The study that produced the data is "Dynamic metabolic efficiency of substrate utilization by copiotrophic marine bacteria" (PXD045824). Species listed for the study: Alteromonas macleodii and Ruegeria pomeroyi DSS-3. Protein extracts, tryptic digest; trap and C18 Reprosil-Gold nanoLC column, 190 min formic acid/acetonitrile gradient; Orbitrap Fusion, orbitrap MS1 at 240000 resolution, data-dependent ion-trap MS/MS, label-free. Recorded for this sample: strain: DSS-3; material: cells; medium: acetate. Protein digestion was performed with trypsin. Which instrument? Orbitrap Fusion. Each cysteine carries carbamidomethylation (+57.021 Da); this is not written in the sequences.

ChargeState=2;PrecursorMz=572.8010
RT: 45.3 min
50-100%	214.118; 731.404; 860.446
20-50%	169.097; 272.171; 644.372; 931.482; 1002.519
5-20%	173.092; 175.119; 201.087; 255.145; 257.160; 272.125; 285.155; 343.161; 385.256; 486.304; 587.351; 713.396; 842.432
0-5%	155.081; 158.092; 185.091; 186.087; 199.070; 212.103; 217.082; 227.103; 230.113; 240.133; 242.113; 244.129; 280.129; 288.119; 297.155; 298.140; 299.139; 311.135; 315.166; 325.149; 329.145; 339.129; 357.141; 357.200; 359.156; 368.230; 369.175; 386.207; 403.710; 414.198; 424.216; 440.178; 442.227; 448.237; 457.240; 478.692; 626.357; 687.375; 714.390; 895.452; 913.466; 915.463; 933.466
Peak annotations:
- y1 +R, 175.119
- y2 +P, 272.171
- y3 +L, 385.256
- y4 +T, 486.304
- y5 +T, 587.351
- y6 +G, 644.372
- y7 +S, 731.404
- y8 +E, 860.446
- y9 +A, 931.482
- y10 +A, 1002.519
- b3 +AAA, 214.118
- b4 +A, 285.155
- b5 +E, 414.198
- y1-NH3, 158.092
- y2-NH3, 255.145
- y3-NH3, 368.230
- y6-H2O, 626.357
- y7-H2O, 713.396
- y7-H2O(2+), 357.200
- y8-H2O, 842.432
- y9-H2O, 913.466
- y9-H2O(2+), 457.240
- a4, 257.160
- int AE-CO, 173.092
- int ES-H2O, 199.070
- int AE, 201.087
- int ES, 217.082
- int AAE, 272.125
- int AES, 288.119
- int AAAE, 343.161
- int AAES, 359.156
Candidate: AAAAESGTTLPR (confidence 99%)
Elemental formula: C47H81N15O18
Calculated monoisotopic mass: 1143.5884 Da
Error: -0.8 ppm
Source protein: Replication protein (repA, Q5LKS5)
Precursor neutral mass: 1143.587 Da
Order taken from the database: none